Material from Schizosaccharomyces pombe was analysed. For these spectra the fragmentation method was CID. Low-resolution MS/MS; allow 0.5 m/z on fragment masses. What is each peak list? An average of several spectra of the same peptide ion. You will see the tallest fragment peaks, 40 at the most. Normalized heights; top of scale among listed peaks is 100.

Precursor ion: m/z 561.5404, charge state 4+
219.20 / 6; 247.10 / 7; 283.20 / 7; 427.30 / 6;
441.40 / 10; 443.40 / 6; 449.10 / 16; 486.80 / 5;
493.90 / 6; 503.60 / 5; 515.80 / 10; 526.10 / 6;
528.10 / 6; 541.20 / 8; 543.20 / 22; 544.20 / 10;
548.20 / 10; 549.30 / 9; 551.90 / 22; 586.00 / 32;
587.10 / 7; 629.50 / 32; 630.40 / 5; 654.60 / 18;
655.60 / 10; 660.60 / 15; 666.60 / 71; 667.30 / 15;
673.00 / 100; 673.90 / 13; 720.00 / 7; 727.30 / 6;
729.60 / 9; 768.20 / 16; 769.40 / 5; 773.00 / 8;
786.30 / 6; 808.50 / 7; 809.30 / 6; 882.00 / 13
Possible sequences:
1. FVYAFASISSGFLHYQLHR (0.99)
Mods: none
Calculated mass: 2242.1324 Da
Fragment matches: 427.30 [y(6)++] | 586.00 [y(9)++] | 629.50 [y(10)++] | 673.00 [y(11)++] | 449.10 [y(11)+++] | 729.60 [y(12)++] | 486.80 [y(12)+++] | 773.00 [y(13)++] | 515.80 [y(13)+++] | 808.50 [y(14)++] | 882.00 [y(15)++] | 666.60 [y(17)+++] | 247.10 [b(2)] | 786.30 [b(7)] | 493.90 [b(9)++] | 219.20 [a(2)]